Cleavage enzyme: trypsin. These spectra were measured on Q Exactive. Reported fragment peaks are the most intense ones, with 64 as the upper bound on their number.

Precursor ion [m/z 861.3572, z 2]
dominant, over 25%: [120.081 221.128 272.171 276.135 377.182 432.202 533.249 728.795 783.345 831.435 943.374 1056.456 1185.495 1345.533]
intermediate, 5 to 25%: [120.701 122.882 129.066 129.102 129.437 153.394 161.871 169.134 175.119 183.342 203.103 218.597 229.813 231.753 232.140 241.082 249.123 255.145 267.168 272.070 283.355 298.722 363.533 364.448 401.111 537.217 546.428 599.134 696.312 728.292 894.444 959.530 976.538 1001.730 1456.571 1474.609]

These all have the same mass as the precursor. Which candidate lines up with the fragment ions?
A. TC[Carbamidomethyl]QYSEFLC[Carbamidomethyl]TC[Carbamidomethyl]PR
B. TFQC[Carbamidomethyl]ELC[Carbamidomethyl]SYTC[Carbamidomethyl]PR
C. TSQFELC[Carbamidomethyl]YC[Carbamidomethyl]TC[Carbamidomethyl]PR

B - TFQC[Carbamidomethyl]ELC[Carbamidomethyl]SYTC[Carbamidomethyl]PR. b and y ions with a match: 4 for A, 13 for B and 4 for C.

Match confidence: firm
Peak assignments:
y(1) 175.119
y(2) 272.171
y(3) 432.202
y(4) 533.249
y(5) 696.312
y(6) 783.345
y(7) 943.374
y(8) 1056.456
y(9) 1185.495
y(10) 1345.533
b(2) 249.123
b(3) 377.182
b(4) 537.217
y(2)-NH3 255.145
y(11)-NH3 1456.571
y(11)-H2O++ 728.292
a(2) 221.128
internal FQ 276.135
F immonium 120.081
y(11)-H2O++ iso1 728.795